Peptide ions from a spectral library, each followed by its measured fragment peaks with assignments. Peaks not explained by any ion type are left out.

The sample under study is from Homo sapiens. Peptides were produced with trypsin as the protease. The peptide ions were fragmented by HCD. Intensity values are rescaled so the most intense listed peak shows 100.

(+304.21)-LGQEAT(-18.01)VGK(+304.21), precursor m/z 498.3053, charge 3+
    155.081,3 int(AT(-18.01))
    155.118,16 int(T(-18.01)V-CO)
    165.102,2 int(T(-18.01)V-H2O)
    183.113,18 int(T(-18.01)V)
    186.087,4 int(GQ)
    305.215,17 cleaved tag
    381.246,3 y5++
    390.304,8 a1
    418.299,34 b1
    451.321,12 y1
    475.320,35 b2
    490.332,5 y2-H2O
    508.342,100 y2
    575.384,13 a3
    603.379,46 b3
    607.410,7 y3
    690.448,3 y4
    704.426,8 a4
    715.394,6 b4-NH3
    732.421,33 b4
    761.484,11 y5
    786.431,3 b5-NH3
    803.456,11 b5
    886.498,2 b6
    890.522,2 y6
Est. probability: 0.90

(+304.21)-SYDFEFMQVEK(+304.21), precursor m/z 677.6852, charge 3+
    120.081,100 imm(F)
    136.076,7 imm(Y)
    251.121,5 int(FM-CO)
    260.107,6 int(MQ)
    277.119,4 int(FE)
    279.116,2 int(FM)
    305.215,10 cleaved tag
    392.248,6 b1
    395.244,3 y4-H2O++
    451.321,39 y1
    555.311,4 b2
    562.352,5 y2-H2O
    580.363,31 y2
    661.421,3 y3-H2O
    670.337,35 b3
    679.432,18 y3
    807.488,4 y4
    817.405,17 b4
    918.452,5 a5
    946.448,46 b5
    1065.522,4 a6
    1093.517,12 b6
    1094.520,15 b6 isotope
Est. probability: 0.99

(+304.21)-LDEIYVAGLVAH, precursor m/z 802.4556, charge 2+
    110.071,45 imm(H)
    136.075,38 imm(Y)
    143.118,2 int(VA-CO)
    156.076,100 y1
    171.112,3 int(VA)
    185.165,2 int(LV-CO)
    209.103,11 y2-H2O
    213.159,1 int(LV)
    227.113,47 y2
    228.134,4 int(VAG)
    235.144,2 int(YV-CO)
    242.150,2 int(AGL)
    263.138,2 int(YV)
    270.180,2 int(GLV)
    305.215,5 cleaved tag
    326.182,9 y3
    341.217,2 int(VAGL)
    358.160,2 int(DEI)
    390.304,3 a1
    418.299,10 b1
    439.265,1 y4
    496.287,4 y5
    533.326,14 b2
    567.323,4 y6
    634.373,5 a3
    662.367,35 b3
    666.392,2 y7
    747.457,8 a4
    757.443,2 b4-H2O
    775.451,69 b4
    910.520,7 a5
    920.501,2 b5-H2O
    938.514,65 b5
    1009.591,3 a6
    1037.582,23 b6
    1108.620,12 b7
    1165.640,30 b8
    1250.732,3 a9
    1278.725,6 b9
    1377.793,2 b10
Est. probability: 0.99